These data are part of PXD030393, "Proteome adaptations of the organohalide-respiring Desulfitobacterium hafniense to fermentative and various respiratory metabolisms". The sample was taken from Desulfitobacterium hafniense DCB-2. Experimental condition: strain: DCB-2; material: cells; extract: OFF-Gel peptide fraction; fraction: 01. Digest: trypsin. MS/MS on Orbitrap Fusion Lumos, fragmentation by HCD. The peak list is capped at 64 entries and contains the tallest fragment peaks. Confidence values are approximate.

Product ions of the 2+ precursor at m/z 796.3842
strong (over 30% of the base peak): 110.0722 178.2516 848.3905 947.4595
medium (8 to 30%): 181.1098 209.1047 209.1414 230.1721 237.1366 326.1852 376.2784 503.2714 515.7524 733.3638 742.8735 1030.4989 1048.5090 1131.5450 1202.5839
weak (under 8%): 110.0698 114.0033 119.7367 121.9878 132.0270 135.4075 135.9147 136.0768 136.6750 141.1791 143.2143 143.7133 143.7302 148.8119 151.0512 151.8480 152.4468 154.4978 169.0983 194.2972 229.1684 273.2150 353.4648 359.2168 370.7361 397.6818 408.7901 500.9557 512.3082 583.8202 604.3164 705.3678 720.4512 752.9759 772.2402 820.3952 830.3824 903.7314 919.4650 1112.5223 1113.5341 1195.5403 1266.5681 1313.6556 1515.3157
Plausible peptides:
1) [+229.1629]-SGETEDVTM[+15.9949]AHVA: 0.99
Theoretical neutral mass: 1590.7398 Da; Mass error: +8.8 ppm; Backbone bonds with an ion: 8 of 12; Observed mass: 1590.754 Da
Annotated peaks: 326.1852 (y3) | 503.2714 (b3) | 604.3164 (b4) | 733.3638 (b5) | 848.3905 (b6) | 947.4595 (b7) | 1048.5090 (b8) | 1195.5403 (b9) | 830.3824 (b6-H2O) | 1030.4989 (b8-H2O) | 1131.5450 (b9-CH4SO) | 1202.5839 (b10-CH4SO) | 705.3678 (a5) | 820.3952 (a6) | 919.4650 (a7) | 181.1098 (int AH-CO) | 209.1047 (int AH) | 209.1414 (int HV-CO) | 237.1366 (int HV) | 110.0722 (immonium H) | 230.1721 (tag ion)